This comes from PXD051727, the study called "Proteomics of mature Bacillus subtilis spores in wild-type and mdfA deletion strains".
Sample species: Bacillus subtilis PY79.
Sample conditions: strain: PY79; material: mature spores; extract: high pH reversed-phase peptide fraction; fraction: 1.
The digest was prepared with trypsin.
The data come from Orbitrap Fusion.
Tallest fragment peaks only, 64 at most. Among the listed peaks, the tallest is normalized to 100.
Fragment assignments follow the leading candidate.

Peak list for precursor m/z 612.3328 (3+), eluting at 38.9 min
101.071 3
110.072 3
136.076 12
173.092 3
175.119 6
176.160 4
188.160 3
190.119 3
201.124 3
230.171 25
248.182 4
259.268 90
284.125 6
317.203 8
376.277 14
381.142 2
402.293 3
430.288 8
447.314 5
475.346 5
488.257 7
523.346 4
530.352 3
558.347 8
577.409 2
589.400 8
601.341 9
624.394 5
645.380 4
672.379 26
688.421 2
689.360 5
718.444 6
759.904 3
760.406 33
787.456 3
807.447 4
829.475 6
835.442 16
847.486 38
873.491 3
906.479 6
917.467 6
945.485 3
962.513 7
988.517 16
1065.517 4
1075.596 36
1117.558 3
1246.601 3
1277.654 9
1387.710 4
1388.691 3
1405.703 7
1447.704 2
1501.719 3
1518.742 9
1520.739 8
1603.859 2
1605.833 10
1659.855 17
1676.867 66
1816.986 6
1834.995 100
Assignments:
* 101.071 = Imm-Q
* 175.119 = y1
* 230.171 = tag ion
* 317.203 = b1
* 402.293 = a2
* 430.288 = b2
* 530.352 = a3
* 558.347 = b3
* 589.400 = y3
* 645.380 = b4
* 718.444 = y4
* 759.904 = y11^2
* 760.406 = b5
* 829.475 = y5-H2O
* 847.486 = y5
* 873.491 = b6
* 945.485 = y6-NH3
* 962.513 = y6
* 988.517 = b7
* 1075.596 = y7
* 1117.558 = b8
* 1246.601 = b9
* 1277.654 = y9
* 1387.710 = y10-H2O
* 1388.691 = y10-NH3
* 1603.859 = b10
* 1834.995 = precursor
Interpretation: (+229.16)-SIQSDLDEEK(+229.16)GR
Probability correct: 0.99
PTMs: a TMT 6/10/11-plex tag on the N-terminus and a TMT 6/10/11-plex tag on K10
Formula: C71[13C]8H133N19[15N]2O28
Monoisotopic mass: 1833.9838 Da
Share of listed intensity explained: 48%
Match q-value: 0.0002
Species: Bacillus subtilis
Order not shown by the fragments: none